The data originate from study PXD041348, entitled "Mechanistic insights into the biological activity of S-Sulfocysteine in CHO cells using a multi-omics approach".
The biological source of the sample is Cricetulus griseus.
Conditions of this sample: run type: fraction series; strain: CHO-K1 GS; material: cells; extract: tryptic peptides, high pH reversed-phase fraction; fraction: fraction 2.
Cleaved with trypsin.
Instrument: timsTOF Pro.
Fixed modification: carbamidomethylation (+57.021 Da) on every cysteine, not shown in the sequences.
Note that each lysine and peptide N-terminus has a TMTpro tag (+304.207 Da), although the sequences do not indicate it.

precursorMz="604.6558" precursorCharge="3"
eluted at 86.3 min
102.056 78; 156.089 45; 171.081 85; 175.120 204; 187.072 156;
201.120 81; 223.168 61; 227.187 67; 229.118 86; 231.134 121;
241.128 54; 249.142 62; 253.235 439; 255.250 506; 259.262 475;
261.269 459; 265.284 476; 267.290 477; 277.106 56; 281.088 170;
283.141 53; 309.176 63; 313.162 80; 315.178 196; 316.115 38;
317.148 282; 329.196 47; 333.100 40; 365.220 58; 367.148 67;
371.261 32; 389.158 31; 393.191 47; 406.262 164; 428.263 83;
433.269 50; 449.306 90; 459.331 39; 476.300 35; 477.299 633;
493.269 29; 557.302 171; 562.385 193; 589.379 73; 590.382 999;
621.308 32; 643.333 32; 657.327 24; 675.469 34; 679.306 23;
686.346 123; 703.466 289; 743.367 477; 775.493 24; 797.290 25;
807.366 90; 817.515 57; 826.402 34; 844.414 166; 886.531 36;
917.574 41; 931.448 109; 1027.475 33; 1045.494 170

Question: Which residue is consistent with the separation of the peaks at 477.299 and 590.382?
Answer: That is a gap of 113.083, so it matches leucine or isoleucine (L/I) (residue mass 113.084).

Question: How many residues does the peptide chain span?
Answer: 14 residues in total.

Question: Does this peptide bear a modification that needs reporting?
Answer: Affirmative: oxidation on M13.

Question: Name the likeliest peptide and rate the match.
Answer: TALINSTGEEVAM[+15.9949]R (99%)

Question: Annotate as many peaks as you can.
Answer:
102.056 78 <imm. E>; 156.089 45 <?>; 171.081 85 <?>; 175.120 204 <y1>; 187.072 156 <?>;
201.120 81 <?>; 223.168 61 <?>; 227.187 67 <?>; 229.118 86 <?>; 231.134 121 <?>;
241.128 54 <?>; 249.142 62 <?>; 253.235 439 <?>; 255.250 506 <?>; 259.262 475 <?>;
261.269 459 <?>; 265.284 476 <?>; 267.290 477 <?>; 277.106 56 <?>; 281.088 170 <?>;
283.141 53 <?>; 309.176 63 <?>; 313.162 80 <?>; 315.178 196 <?>; 316.115 38 <internal GEE>;
317.148 282 <?>; 329.196 47 <y3-CH4SO>; 333.100 40 <?>; 365.220 58 <?>; 367.148 67 <?>;
371.261 32 <?>; 389.158 31 <?>; 393.191 47 <y3>; 406.262 164 <b1>; 428.263 83 <y4-CH4SO>;
433.269 50 <?>; 449.306 90 <a2>; 459.331 39 <?>; 476.300 35 <?>; 477.299 633 <b2>;
493.269 29 <?>; 557.302 171 <y5-CH4SO>; 562.385 193 <a3>; 589.379 73 <?>; 590.382 999 <b3>;
621.308 32 <y5>; 643.333 32 <?>; 657.327 24 <?>; 675.469 34 <a4>; 679.306 23 <?>;
686.346 123 <y6-CH4SO>; 703.466 289 <b4>; 743.367 477 <y7-CH4SO>; 775.493 24 <?>; 797.290 25 <?>;
807.366 90 <y7>; 817.515 57 <b5>; 826.402 34 <?>; 844.414 166 <y8-CH4SO>; 886.531 36 <b6-H2O>;
917.574 41 <?>; 931.448 109 <y9-CH4SO>; 1027.475 33 <?>; 1045.494 170 <y10-CH4SO>

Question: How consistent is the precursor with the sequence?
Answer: That is an error of +2.0 ppm, since the calculated m/z is 604.6546.

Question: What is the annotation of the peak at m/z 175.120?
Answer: The identity of the m/z 175.120 peak is y1: the last residue (R), charge 1+.

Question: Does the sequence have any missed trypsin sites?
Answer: Missed sites: 0.